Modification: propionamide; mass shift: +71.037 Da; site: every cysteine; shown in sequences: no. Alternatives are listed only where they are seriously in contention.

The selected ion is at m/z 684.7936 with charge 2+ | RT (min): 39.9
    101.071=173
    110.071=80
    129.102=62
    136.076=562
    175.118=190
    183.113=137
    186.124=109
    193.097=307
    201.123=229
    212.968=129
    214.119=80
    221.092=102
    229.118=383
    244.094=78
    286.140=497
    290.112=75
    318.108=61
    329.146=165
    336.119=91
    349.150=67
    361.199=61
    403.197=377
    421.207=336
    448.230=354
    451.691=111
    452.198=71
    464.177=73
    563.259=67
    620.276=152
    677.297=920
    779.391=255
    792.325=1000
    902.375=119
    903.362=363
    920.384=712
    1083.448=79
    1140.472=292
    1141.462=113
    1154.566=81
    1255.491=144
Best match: LN(deam)GYQDGGDSWR
Match confidence: 0.99
Molecular formula: C58H81N17O22
Calculated mass: 1367.5742 Da
Matched intensity: 73%
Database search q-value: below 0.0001
Source protein: Angiotensin-converting enzyme (ACE, P12820)
Residues: 815-826
Organism: Bos taurus
Observed mass: 1367.573 Da
Residues the ladder does not order: none
Annotation:
  101.07 imm. Q
  136.08 imm. Y
  175.12 y1
  193.10 internal GY-CO
  201.12 a2
  221.09 internal GY
  229.12 b2
  244.09 internal QD
  286.14 b3
  336.12 internal N(deam)GY
  349.15 internal GYQ
  361.20 y2
  448.23 y3
  451.69 y8-H2O++
  464.18 internal N(deam)GYQ
  563.26 y4
  620.28 y5
  677.30 y6
  792.33 y7
  902.38 y8-H2O
  920.38 y8
  1083.45 y9
  1140.47 y10
  1255.49 y11

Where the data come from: The sample analysed here came from Bos taurus. The sample: strain: German Holstein; material: kidney cortex and medulla; medium: total mixed ration, 15% crude protein. Cleaved with trypsin. Note that the instrument was Q Exactive HF.